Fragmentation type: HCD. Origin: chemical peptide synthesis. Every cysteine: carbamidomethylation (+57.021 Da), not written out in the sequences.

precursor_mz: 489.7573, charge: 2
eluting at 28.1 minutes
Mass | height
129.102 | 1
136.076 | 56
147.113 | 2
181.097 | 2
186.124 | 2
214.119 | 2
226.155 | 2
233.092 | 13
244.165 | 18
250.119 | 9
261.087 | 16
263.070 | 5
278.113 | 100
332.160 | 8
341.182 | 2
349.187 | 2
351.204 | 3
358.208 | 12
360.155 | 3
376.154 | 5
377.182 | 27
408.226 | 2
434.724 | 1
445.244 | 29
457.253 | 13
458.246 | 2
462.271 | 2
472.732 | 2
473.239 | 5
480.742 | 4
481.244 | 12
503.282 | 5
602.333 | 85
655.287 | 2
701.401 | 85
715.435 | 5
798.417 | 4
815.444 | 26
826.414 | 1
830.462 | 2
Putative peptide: YNVIMNPK (prob. 99%)
Formula: C44H71N11O12S
Precursor error: -0.4 ppm
Matched intensity: 83%
Observed mass: 977.500 Da
Stretches of unproven order: I4-M5
Annotated peaks: {"129.102": "y1-H2O", "136.076": "Imm-Y", "147.113": "y1", "186.124": "int(NV-CO)", "214.119": "int(NV)", "226.155": "y2-H2O", "244.165": "y2", "250.119": "a2", "261.087": "b2-NH3", "278.113": "b2", "341.182": "y3-NH3", "349.187": "a3", "351.204": "y6²⁺", "358.208": "y3", "360.155": "b3-NH3", "377.182": "b3", "408.226": "y7²⁺", "458.246": "int(NVIM)", "473.239": "b4-NH3", "481.244": "p-NH3²⁺", "602.333": "y5", "701.401": "y6", "798.417": "y7-NH3", "815.444": "y7"}